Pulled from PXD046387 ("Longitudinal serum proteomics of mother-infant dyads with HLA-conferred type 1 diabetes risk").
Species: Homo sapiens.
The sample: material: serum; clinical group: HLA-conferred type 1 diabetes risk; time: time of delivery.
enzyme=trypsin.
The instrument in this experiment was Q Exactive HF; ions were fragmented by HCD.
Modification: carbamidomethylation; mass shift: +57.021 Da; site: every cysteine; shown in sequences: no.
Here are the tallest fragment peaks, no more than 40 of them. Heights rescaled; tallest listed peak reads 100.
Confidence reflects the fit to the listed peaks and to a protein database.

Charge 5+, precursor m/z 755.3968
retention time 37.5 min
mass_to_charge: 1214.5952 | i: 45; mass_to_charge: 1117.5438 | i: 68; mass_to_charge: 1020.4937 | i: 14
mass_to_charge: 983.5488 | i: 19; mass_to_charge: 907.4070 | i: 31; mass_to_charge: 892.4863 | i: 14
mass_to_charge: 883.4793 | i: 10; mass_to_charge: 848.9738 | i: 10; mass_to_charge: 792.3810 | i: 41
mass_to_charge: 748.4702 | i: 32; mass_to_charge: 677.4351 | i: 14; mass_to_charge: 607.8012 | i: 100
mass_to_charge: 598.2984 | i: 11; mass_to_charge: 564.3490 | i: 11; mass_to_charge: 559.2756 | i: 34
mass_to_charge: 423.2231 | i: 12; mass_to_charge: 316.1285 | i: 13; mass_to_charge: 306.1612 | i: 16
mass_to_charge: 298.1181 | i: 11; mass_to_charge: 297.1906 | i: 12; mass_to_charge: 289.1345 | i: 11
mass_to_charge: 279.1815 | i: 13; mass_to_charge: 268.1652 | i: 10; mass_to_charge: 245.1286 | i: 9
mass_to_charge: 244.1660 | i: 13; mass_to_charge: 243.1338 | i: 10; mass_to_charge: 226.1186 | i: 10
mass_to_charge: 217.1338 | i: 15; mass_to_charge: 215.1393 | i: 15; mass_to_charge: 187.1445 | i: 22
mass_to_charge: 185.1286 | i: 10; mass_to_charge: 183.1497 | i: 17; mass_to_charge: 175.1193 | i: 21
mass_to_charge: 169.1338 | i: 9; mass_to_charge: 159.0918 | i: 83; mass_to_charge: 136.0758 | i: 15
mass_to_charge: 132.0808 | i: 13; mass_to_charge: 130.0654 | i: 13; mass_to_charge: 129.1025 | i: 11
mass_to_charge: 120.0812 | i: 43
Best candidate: KPAPVALAPQVLGHTTDSVTLEWFPPIDGHFFER
Certainty: good, 90%
Mods: none | Molecular formula: C177H262N44O48 | Theoretical neutral mass: 3771.9413 Da | Precursor mass error: +1.7 ppm | Intensity explained: 87% | Bond coverage: 14 of 33 | Protein: Pappalysin-1 (PAPPA, Q13219) | Location: 671-704 | Species: Homo sapiens | Residues whose order the peaks leave open: K1-A3, P4-A6, P9-D17, V19-F24, G29-H30, F32-E33
Identified fragments:
120.08	F immonium
159.09	W immonium
175.12	y_1
185.13	internal AL
187.14	internal TL-CO
215.14	internal TL
217.13	internal FP-CO
226.12	y_3^2
243.13	internal LE
245.13	internal FP
268.17	internal APV
279.18	b_3-H2O
297.19	b_3
298.12	internal EW-H2O
316.13	internal EW
423.22	internal PPID
559.28	y_9^2
564.35	b_6
598.30	y_4
607.80	y_10^2
677.44	b_7
748.47	b_8
792.38	y_6
848.97	b_17^2
883.48	b_18-H2O^2
892.49	b_18^2
907.41	y_7
983.55	b_20-H2O^2
1020.49	y_8
1117.54	y_9
1214.60	y_10